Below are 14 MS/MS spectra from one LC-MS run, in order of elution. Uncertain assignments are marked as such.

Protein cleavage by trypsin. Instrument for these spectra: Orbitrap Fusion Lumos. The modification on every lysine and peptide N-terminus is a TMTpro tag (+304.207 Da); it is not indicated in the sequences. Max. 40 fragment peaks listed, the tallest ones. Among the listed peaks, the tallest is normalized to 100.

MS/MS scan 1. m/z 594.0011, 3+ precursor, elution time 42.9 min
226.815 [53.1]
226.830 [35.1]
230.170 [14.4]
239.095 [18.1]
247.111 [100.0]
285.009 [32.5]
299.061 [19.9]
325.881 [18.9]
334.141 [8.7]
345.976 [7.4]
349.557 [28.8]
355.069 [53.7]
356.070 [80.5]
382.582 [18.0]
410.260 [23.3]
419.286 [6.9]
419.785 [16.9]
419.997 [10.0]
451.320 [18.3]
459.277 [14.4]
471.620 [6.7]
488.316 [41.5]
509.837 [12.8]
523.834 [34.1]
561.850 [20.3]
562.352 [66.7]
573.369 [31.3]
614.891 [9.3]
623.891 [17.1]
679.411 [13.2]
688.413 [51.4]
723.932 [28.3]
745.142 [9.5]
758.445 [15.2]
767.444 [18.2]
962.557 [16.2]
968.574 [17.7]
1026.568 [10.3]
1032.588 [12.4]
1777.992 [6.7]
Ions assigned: 247.111 y2, 688.413 b7 2+, 488.316 b3 2+, 523.834 b4 2+, 573.369 b5 2+, 723.932 b8 2+, 767.444 b9 2+, 623.891 b6 2+, 419.785 b2 2+, 758.445 b9-H2O 2+, 679.411 b7-H2O 2+, 614.891 b6-H2O 2+, 334.141 y3
Candidates:
1) TKHAVTEASPM, probability 99%
Chemical formula: C65[13C]14H132N16[15N]4O23S
Explained intensity: 38%
Backbone bonds with an ion: 8 of 10

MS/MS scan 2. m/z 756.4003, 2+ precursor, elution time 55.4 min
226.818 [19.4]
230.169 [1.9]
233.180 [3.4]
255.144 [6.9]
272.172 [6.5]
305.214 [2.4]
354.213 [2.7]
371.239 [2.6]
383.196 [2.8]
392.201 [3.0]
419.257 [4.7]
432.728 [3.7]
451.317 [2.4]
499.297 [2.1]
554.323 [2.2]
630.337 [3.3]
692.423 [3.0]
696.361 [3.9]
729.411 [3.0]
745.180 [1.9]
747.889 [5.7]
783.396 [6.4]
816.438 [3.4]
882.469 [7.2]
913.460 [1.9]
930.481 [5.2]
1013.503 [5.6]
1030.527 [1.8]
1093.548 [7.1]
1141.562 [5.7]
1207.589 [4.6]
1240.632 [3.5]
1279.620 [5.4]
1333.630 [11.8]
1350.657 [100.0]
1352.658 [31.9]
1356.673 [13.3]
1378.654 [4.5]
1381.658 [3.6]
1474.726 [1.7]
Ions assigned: 882.469 b5, 1093.548 y9, 255.144 y2-NH3, 272.172 y2, 783.396 b4, 1141.562 b7, 747.889 parent-NH3 2+, 1013.503 b6, 930.481 y8, 419.257 b1, 696.361 b3, 1240.632 b8, 816.438 y7, 630.337 y5, 729.411 y6, 354.213 y3-NH3, 371.239 y3, 305.214 cleaved tag, 554.323 a2, 499.297 y4, 913.460 y8-NH3
Candidates:
1) NYNSVMQVPR, probability 99%
Chemical formula: C59[13C]7H107N17[15N]2O19S
Explained intensity: 30%
Backbone bonds with an ion: 8 of 9

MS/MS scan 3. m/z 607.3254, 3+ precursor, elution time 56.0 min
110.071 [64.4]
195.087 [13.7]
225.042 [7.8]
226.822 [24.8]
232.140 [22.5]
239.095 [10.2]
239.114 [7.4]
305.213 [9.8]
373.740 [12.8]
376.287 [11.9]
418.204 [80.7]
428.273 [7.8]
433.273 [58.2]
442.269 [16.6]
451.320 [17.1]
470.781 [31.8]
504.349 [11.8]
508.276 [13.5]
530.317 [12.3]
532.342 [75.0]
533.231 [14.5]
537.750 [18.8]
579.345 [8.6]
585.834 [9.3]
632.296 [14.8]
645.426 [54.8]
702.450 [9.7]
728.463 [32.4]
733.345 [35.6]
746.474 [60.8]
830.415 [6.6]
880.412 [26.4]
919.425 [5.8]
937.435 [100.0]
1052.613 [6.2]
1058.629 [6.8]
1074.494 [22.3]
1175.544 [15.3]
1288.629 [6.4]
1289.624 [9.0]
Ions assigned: 937.435 y9, 418.204 y4, 532.342 b2, 110.071 H immonium, 746.474 b4, 433.273 b1, 645.426 b3, 733.345 y7, 728.463 b4-H2O, 470.781 b6 2+, 880.412 y8, 232.140 y2, 1074.494 y10, 537.750 y10 2+, 442.269 b5 2+, 1175.544 y11, 632.296 y6, 533.231 y5, 195.087 int(HG), 504.349 a2, 305.213 cleaved tag, 585.834 b8-H2O 2+, 1289.624 y12 iso1, 239.114 int(TH), 1288.629 y12, 919.425 y9-H2O
Candidates:
1) QVLTHGFTVDGQ[+0.9840]GR, probability 98%
Chemical formula: C73[13C]7H127N21[15N]2O25
Explained intensity: 84%
Backbone bonds with an ion: 11 of 13

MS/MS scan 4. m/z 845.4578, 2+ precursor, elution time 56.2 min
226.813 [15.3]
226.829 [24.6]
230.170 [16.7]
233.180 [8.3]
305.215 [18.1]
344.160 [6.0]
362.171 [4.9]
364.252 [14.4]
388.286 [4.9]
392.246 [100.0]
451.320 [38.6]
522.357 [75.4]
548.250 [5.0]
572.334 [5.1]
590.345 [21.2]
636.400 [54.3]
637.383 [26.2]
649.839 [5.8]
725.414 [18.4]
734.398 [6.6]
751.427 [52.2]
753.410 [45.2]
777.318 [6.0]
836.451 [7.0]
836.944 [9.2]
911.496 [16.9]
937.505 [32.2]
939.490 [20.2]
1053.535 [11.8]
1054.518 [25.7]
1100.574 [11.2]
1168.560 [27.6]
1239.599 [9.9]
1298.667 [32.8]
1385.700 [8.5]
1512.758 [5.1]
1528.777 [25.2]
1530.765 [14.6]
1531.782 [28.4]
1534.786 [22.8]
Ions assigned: 392.246 b1, 522.357 y2, 751.427 y4, 753.410 b4, 451.320 y1, 1298.667 y8, 937.505 y5, 1168.560 b7, 637.383 y3, 590.345 b3, 939.490 b5, 725.414 a4, 305.215 cleaved tag, 911.496 a5, 364.252 a1, 1053.535 b6, 1100.574 y6, 1239.599 b8, 836.944 parent-NH3 2+, 836.451 parent-H2O 2+, 734.398 y4-NH3, 777.318 int(PTYWNN[+0.9840]), 344.160 int(PTY-H2O), 649.839 y8 2+, 572.334 b3-H2O, 548.250 int(PTYW), 362.171 int(PTY)
Candidates:
1) SPTYWNN[+0.9840]AK, probability 75%
2) SPTYWN[+0.9840]NAK, probability 25%

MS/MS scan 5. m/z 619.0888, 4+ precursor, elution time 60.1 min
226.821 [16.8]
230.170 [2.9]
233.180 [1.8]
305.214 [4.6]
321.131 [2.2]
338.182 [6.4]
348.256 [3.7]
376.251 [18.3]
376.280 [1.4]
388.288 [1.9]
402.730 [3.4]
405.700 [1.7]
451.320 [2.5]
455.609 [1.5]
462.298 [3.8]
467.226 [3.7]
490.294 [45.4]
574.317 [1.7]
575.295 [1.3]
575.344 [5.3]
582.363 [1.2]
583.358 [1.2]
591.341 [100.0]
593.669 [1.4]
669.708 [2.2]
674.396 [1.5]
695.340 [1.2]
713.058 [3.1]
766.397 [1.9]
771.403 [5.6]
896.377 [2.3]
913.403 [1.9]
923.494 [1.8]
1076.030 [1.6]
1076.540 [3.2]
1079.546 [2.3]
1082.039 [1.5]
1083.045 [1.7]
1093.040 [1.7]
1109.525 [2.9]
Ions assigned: 338.182 y2, 305.214 cleaved tag, 467.226 y3, 402.730 b4 2+, 1109.525 y8, 896.377 y6-NH3, 669.708 b11 3+, 913.403 y6, 455.609 b6 3+, 674.396 b6-NH3 2+, 593.669 b9 3+, 695.340 y5
Candidates:
1) LRDDKQPVW[+31.9898]LDEYR, probability 40%
2) something unlisted, probability 60%

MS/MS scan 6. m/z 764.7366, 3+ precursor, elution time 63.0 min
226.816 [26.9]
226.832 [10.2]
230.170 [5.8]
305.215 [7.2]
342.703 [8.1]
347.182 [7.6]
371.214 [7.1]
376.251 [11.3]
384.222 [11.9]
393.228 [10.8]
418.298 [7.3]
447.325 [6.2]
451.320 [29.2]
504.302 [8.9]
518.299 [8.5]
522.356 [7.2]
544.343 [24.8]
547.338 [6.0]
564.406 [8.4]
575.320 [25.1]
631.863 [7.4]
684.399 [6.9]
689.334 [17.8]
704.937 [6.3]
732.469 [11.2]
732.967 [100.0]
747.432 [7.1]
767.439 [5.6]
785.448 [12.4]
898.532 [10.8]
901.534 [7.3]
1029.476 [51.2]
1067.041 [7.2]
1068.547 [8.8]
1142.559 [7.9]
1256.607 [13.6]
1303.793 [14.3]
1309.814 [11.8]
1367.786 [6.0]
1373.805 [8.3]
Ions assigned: 1029.476 y10, 575.320 b7 2+, 689.334 y6, 1256.607 y12, 785.448 b4, 384.222 b4-H2O 2+, 898.532 b5, 393.228 b4 2+, 518.299 b6 2+, 342.703 b3 2+, 1142.559 y11, 631.863 b8 2+, 418.298 b1, 305.215 cleaved tag, 684.399 b3, 547.338 b2, 767.439 b4-H2O
Candidates:
1) LEHTLHNLPAGDWAAGER with an M+1 precursor, probability 99%
Chemical formula: C95[13C]7H156N28[15N]2O30
Explained intensity: 39%
Backbone bonds with an ion: 9 of 17

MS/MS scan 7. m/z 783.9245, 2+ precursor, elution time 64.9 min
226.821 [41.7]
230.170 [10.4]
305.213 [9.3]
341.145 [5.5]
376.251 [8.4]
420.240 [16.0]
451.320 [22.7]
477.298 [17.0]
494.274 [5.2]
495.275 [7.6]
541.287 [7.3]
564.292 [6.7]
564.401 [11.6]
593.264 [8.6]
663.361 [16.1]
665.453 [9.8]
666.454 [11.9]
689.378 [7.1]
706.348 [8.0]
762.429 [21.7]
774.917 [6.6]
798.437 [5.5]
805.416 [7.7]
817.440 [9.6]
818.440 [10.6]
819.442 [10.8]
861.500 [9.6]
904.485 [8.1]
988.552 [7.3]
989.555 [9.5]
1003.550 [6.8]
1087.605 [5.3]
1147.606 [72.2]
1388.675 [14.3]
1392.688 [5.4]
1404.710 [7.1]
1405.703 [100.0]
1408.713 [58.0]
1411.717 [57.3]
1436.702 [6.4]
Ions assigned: 1147.606 y11, 762.429 b5, 663.361 b4, 420.240 b1, 861.500 b6, 305.213 cleaved tag, 593.264 y5, 904.485 y8, 706.348 y6, 805.416 y7, 1003.550 y9, 564.292 b3, 774.917 parent-H2O 2+
Candidates:
1) DGSVVVLGYT[-18.0106]DR, probability 45%
2) DGSVVVLGYTD[-18.0106]R, probability 40%
3) something unlisted, probability 15%

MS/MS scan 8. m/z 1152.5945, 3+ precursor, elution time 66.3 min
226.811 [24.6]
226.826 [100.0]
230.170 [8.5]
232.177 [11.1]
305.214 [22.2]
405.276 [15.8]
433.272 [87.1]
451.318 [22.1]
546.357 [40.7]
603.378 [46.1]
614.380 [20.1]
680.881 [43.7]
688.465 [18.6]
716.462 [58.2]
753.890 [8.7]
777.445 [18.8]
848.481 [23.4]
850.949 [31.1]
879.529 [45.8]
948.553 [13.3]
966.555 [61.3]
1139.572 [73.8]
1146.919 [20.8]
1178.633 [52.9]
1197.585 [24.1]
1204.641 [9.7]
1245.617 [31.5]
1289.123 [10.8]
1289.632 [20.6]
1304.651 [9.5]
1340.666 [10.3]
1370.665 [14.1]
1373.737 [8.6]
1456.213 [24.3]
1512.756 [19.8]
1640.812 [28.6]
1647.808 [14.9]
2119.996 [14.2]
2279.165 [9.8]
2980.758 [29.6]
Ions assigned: 433.272 b1, 1139.572 y16 2+, 966.555 b6, 716.462 b4, 1178.633 b8, 603.378 b3, 879.529 b5, 680.881 y8 2+, 546.357 b2, 1245.617 y18 2+, 850.949 y11 2+, 848.481 y4, 305.214 cleaved tag, 451.318 y1, 1146.919 parent-NH3 3+, 1289.632 y19 2+ iso1, 614.380 y2, 777.445 y3, 688.465 a4, 405.276 a1, 1370.665 y20 2+, 948.553 b6-H2O, 1289.123 y19 2+, 1204.641 y7, 1304.651 b20 2+
Candidates:
1) QIGIYSPN[+0.9840]GQQYTPQDREQVAYYK, probability 99%
Chemical formula: C143[13C]14H237N35[15N]4O48
Explained intensity: 71%
Backbone bonds with an ion: 14 of 23

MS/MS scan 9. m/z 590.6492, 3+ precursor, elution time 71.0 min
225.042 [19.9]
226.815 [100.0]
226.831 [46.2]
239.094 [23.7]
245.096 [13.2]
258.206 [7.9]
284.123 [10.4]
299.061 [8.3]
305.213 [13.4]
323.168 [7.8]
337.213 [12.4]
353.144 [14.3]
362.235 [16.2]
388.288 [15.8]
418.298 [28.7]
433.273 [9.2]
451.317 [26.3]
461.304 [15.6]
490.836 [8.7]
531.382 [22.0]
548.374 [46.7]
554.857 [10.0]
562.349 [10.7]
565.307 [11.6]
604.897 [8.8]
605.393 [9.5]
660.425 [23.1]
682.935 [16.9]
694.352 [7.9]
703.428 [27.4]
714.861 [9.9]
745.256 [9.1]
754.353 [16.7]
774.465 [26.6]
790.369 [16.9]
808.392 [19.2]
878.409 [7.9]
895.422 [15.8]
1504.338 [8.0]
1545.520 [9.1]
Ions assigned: 418.298 b1, 774.465 b4, 660.425 b3, 531.382 b2, 808.392 y6, 895.422 y7, 305.213 cleaved tag, 565.307 y4, 694.352 y5
Candidates:
1) LLENTSNESW[+3.9949]LR, probability 85%
2) something unlisted, probability 15%
Chemical formula: C70[13C]7H125N19[15N]2O26
Explained intensity: 23%
Backbone bonds with an ion: 8 of 11
Protein's organism: Bdellovibrio bacteriovorus

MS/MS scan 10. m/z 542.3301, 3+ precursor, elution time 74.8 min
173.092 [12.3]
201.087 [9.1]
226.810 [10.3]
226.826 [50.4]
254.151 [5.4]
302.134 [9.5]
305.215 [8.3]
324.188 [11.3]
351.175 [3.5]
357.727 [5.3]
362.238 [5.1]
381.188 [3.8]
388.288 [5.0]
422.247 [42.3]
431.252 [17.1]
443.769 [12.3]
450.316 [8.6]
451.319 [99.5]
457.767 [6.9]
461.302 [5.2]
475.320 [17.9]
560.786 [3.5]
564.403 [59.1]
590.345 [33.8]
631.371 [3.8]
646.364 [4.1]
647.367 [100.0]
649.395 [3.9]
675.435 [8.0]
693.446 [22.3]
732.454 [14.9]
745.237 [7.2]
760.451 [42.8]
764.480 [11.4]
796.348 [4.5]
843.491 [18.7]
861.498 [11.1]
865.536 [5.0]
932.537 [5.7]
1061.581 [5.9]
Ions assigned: 647.367 b4, 451.319 y1, 564.403 y2, 760.451 b5, 590.345 b3, 693.446 y3, 843.491 b6-H2O, 475.320 b2, 732.454 a5, 173.092 int(TA), 764.480 y4, 861.498 b6, 302.134 int(TAQ[+0.9840]), 201.087 int(AQ[+0.9840]), 305.215 cleaved tag, 675.435 y3-H2O, 1061.581 b8, 932.537 b7, 362.238 b1, 865.536 y5
Candidates:
1) GIDGLTAQ[+0.9840]LK, probability 99%
Chemical formula: C60[13C]14H127N13[15N]4O22
Explained intensity: 70%
Backbone bonds with an ion: 9 of 9

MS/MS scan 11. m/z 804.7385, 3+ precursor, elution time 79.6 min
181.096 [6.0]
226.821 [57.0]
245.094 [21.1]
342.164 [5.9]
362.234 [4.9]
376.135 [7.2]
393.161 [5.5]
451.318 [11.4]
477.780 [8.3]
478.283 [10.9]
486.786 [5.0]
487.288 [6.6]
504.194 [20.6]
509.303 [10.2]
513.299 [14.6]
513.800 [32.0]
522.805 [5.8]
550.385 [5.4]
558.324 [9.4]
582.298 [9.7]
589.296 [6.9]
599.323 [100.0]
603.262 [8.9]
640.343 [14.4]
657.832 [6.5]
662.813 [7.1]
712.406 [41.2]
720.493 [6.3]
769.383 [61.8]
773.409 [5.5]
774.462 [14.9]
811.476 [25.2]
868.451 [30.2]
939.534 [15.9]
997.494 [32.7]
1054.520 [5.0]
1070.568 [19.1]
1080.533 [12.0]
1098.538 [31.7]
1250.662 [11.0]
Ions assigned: 599.323 y7, 769.383 b4, 712.406 y8, 997.494 b6, 1098.538 b7, 868.451 b5, 811.476 y9, 245.094 int(PM[+15.9949]), 504.194 int(PM[+15.9949]MQ), 1070.568 y11, 939.534 y10, 640.343 b3, 1080.533 b7-H2O, 1250.662 y13-CH4SO, 509.303 b2, 582.298 y7-NH3, 603.262 int(PM[+15.9949]MQV), 376.135 int(PM[+15.9949]M), 657.832 y13 2+, 362.234 b1
Candidates:
1) GFMEVETPM[+15.9949]MQVIPGGAAAR, probability 90%
2) GFMEVETPMM[+15.9949]QVIPGGAAAR, probability 5%
Chemical formula: C98[13C]7H171N25[15N]2O31S3
Explained intensity: 68%
Backbone bonds with an ion: 12 of 19

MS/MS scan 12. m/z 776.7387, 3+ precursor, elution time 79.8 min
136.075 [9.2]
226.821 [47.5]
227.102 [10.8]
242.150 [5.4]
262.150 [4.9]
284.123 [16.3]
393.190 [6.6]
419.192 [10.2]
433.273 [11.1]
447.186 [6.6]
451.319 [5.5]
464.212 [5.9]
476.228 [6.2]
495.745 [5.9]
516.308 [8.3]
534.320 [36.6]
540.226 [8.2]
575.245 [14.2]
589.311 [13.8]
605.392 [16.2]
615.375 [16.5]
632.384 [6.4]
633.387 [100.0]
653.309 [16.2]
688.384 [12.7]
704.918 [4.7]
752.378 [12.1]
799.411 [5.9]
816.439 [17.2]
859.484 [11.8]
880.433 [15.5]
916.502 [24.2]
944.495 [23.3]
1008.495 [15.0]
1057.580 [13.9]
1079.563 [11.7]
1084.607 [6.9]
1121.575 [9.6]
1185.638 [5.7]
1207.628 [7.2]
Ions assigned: 633.387 b3, 534.320 b2, 916.502 b6, 944.495 y8-CH4SO, 816.439 y7-CH4SO, 615.375 b3-H2O, 284.123 int(PEG), 653.309 y5, 605.392 a3, 880.433 y7, 1008.495 y8, 575.245 int(PEGYQ), 1057.580 y9-CH4SO, 589.311 y5-CH4SO, 688.384 y6-CH4SO, 752.378 y6, 859.484 b5, 1079.563 b7, 433.273 b1, 227.102 int(PE), 1121.575 y9, 136.075 Y immonium, 516.308 b2-H2O, 540.226 y4, 1207.628 b8, 447.186 int(PEGY), 393.190 y3, 476.228 y4-CH4SO, 495.745 y8-H2O 2+, 1185.638 y10-CH4SO, 242.150 int(QL), 262.150 y2
Candidates:
1) QTVPEGYQLQQVLM[+15.9949]MSR, probability 90%
2) QTVPEGYQLQQVLMM[+15.9949]SR, probability 10%
Chemical formula: C94[13C]7H167N25[15N]2O31S2
Explained intensity: 84%
Backbone bonds with an ion: 14 of 16

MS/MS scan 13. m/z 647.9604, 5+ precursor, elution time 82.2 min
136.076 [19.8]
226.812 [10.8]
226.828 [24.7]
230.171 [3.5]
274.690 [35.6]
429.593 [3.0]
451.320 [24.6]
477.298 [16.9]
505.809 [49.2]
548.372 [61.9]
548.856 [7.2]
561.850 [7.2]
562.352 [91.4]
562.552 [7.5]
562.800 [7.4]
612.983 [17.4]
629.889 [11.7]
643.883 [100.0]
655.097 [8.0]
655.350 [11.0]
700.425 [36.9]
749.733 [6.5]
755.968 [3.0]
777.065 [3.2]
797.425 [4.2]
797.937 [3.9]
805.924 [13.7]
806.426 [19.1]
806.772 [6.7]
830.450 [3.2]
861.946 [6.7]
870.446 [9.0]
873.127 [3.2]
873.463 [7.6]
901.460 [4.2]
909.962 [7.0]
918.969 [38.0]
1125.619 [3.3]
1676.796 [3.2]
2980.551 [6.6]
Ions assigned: 643.883 b6 2+, 562.352 b5 2+, 548.372 y2, 505.809 b4 2+, 918.969 y15 2+, 700.425 b7 2+, 274.690 y2 2+, 451.320 y1, 136.076 Y immonium, 806.426 y13 2+ iso1, 477.298 b3 2+, 805.924 y13 2+, 870.446 y14 2+, 909.962 y15-H2O 2+
Candidates:
1) TKDGIYLPEGGVIQEIGAEAPK with a calcium ion in place of two protons (+37.947 Da); the site is not settled, probability 40%
2) something unlisted, probability 60%

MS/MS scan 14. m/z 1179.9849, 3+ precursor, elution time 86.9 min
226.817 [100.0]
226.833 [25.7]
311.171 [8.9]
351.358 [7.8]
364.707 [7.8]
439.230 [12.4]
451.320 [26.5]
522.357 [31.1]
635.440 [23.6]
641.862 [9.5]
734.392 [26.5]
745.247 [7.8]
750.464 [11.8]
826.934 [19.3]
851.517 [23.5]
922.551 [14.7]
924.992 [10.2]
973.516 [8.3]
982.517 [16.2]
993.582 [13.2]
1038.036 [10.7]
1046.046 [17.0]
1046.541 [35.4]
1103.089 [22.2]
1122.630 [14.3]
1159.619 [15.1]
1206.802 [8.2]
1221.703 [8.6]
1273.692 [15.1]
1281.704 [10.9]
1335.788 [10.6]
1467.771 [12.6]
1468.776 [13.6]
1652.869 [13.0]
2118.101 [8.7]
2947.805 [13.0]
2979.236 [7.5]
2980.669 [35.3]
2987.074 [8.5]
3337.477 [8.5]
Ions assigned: 1046.541 b16 2+ iso1, 522.357 y2, 734.392 b10 2+, 451.320 y1, 635.440 y3, 851.517 y5, 826.934 b12 2+, 1046.046 b16 2+, 922.551 y6, 1122.630 y8, 1468.776 b10 iso1, 993.582 y7, 1652.869 b12, 1467.771 b10, 439.230 int(QPVN), 750.464 y4, 1281.704 b8, 924.992 b14 2+, 311.171 int(PVN), 1221.703 y9
Candidates:
1) RLVTYQTDAN[+0.9840]GQPVNQILVEAATDIAK, probability 95%
Chemical formula: C143[13C]14H259N37[15N]4O50
Explained intensity: 50%
Backbone bonds with an ion: 14 of 26